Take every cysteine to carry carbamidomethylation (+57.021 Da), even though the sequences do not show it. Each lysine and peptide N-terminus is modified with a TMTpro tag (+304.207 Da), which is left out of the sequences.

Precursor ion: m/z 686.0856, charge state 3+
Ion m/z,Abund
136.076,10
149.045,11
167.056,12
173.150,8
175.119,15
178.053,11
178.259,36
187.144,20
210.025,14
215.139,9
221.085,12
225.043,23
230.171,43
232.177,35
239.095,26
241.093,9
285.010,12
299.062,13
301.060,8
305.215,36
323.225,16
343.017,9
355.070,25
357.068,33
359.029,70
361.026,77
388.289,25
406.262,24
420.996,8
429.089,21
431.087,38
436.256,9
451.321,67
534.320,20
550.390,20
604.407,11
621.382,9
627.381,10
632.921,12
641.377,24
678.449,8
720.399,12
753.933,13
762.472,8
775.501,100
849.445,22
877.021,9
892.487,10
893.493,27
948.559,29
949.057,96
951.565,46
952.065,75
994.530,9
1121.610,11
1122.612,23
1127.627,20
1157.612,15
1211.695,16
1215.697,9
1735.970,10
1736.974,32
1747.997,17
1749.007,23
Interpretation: TQWEKPQVK
Estimated confidence: near certain, 99%
Mods: only the fixed ones; Molecular formula: C76[13C]21H157N17[15N]6O24; Precursor error: +2.5 ppm; Matched intensity: 23%; Bond coverage: 8 of 8; Order not fixed by the main ion series: none
Peak labels:
* 451.321 = y1
* 550.390 = y2
* 678.449 = y3
* 775.501 = y4
* 604.407 = y5^2
* 406.262 = b1
* 534.320 = b2
* 720.399 = b3
* 849.445 = b4
* 641.377 = b5^2
* 753.933 = b7^2
* 305.215 = tag ion

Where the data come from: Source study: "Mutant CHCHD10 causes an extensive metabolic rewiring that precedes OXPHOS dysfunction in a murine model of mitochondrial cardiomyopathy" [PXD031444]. Biological source: Mus musculus. The sample: material: heart. Digestion of the proteins employed trypsin. Run on Orbitrap Fusion Lumos, fragmented with HCD.